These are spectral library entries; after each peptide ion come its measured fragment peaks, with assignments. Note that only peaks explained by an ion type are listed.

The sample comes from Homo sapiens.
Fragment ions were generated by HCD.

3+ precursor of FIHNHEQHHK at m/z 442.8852
110.071 100 immonium H
120.080 98 immonium F
129.102 19 y1-H2O
130.086 10 y1-NH3
147.112 10 y1
233.164 34 a2
251.150 5 internal IH
252.108 17 internal HN
266.161 12 y2-H2O
275.125 7 internal HH
284.171 14 y2
356.170 2 y8^3
395.166 4 internal HEQ
398.218 5 b3
421.229 4 y3
456.706 4 y7-NH3^2
465.218 6 y7^2
518.212 3 internal HNHE
524.742 6 y8-H2O^2
533.748 11 y8^2
590.288 3 y9^2
678.328 4 y5
815.383 5 y6
929.423 4 y7
Match probability: 0.99